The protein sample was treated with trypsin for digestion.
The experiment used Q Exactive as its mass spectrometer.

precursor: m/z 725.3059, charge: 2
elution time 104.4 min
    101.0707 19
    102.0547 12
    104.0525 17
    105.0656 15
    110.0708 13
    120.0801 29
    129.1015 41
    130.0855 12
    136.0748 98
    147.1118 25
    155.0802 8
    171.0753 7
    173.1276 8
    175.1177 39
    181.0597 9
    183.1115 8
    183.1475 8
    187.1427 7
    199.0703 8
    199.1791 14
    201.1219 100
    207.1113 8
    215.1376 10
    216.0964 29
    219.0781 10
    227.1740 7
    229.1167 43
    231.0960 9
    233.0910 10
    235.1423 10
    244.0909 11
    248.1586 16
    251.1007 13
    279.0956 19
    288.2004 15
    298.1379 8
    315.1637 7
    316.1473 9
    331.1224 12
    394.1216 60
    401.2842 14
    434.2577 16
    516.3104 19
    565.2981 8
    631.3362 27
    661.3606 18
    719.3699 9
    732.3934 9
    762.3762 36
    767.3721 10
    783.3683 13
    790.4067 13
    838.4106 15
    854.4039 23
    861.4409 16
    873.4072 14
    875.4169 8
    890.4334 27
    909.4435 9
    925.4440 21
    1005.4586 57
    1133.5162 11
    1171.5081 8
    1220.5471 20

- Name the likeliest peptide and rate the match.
  YDDMAAAM[+15.9949]MSVTK
Certainty: good
Other possibilities: YDDM[+15.9949]AAAMMSVTK (speculative)
Same sequence; the site is what is uncertain.

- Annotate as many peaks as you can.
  {"136.0748": "Imm-Y", "394.1216": "b3", "129.1015": "y1-H2O", "147.1118": "y1", "854.4039": "y8", "925.4440": "y9", "279.0956": "b2", "104.0525": "Imm-M", "861.4409": "y9-CH4SO", "248.1586": "y2", "434.2577": "y4", "790.4067": "y8-CH4SO", "251.1007": "a2", "783.3683": "y7", "130.0855": "y1-NH3", "719.3699": "y7-CH4SO", "565.2981": "y5", "1171.5081": "y11"}
Probable co-eluting peptide: DLSQDQMDDILR, 2+, precursor 724.84. Ions: y1 175.1177, b2 229.1167, y2 288.2004, b3 316.1473, y3 401.2842, y4 516.3104, y5 631.3362, y6 762.3762, y7 890.4334, y8 1005.4586, y9 1133.5162, y10 1220.5471